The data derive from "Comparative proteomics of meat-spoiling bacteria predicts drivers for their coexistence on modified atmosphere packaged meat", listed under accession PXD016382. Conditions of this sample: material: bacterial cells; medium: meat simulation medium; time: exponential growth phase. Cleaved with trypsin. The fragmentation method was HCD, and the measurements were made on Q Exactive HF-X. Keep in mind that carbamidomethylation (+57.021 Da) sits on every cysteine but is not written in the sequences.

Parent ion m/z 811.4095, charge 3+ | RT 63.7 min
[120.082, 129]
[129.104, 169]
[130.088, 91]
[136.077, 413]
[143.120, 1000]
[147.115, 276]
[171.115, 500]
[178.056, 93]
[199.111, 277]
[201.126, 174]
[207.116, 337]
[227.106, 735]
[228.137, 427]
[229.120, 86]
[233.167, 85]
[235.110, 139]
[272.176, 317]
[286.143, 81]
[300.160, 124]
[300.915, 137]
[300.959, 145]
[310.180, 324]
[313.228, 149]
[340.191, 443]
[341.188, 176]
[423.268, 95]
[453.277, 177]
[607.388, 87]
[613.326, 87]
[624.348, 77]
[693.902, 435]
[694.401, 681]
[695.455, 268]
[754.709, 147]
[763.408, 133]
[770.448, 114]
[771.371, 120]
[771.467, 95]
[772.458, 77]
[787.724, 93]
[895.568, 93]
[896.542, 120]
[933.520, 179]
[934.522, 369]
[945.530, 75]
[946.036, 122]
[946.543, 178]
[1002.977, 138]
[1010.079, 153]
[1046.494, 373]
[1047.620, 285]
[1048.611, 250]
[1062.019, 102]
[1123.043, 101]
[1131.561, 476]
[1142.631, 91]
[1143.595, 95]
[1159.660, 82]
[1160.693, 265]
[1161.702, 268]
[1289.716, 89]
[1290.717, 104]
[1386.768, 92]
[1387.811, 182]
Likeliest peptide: AVGLSGYLLGVNPFDQPGVEAYK and a calcium ion in place of two protons (+37.947 Da), position not fixed by the fragments
Confidence: 40%
Close rivals: another sequence or form (confidence 60%)
Fragment matches:
[120.082, 129] (immonium F)
[129.104, 169] (y1-H2O)
[130.088, 91] (y1-NH3)
[136.077, 413] (immonium Y)
[143.120, 1000] (a2)
[147.115, 276] (y1)
[171.115, 500] (b2)
[178.056, 93] (?)
[199.111, 277] (?)
[201.126, 174] (?)
[207.116, 337] (?)
[227.106, 735] (?)
[228.137, 427] (b3)
[229.120, 86] (?)
[233.167, 85] (?)
[235.110, 139] (?)
[272.176, 317] (?)
[286.143, 81] (int GVE)
[300.160, 124] (int VEA)
[300.915, 137] (?)
[300.959, 145] (?)
[310.180, 324] (y2)
[313.228, 149] (?)
[340.191, 443] (?)
[341.188, 176] (?)
[423.268, 95] (?)
[453.277, 177] (?)
[607.388, 87] (?)
[613.326, 87] (?)
[624.348, 77] (?)
[693.902, 435] (?)
[694.401, 681] (?)
[695.455, 268] (?)
[754.709, 147] (y21+++)
[763.408, 133] (y7)
[770.448, 114] (?)
[771.371, 120] (?)
[771.467, 95] (?)
[772.458, 77] (?)
[787.724, 93] (y22+++)
[895.568, 93] (?)
[896.542, 120] (?)
[933.520, 179] (?)
[934.522, 369] (?)
[945.530, 75] (?)
[946.036, 122] (?)
[946.543, 178] (?)
[1002.977, 138] (y18++)
[1010.079, 153] (?)
[1046.494, 373] (y19++)
[1047.620, 285] (?)
[1048.611, 250] (?)
[1062.019, 102] (?)
[1123.043, 101] (y21-NH3++)
[1131.561, 476] (y21++)
[1142.631, 91] (?)
[1143.595, 95] (?)
[1159.660, 82] (?)
[1160.693, 265] (?)
[1161.702, 268] (?)
[1289.716, 89] (?)
[1290.717, 104] (?)
[1386.768, 92] (?)
[1387.811, 182] (?)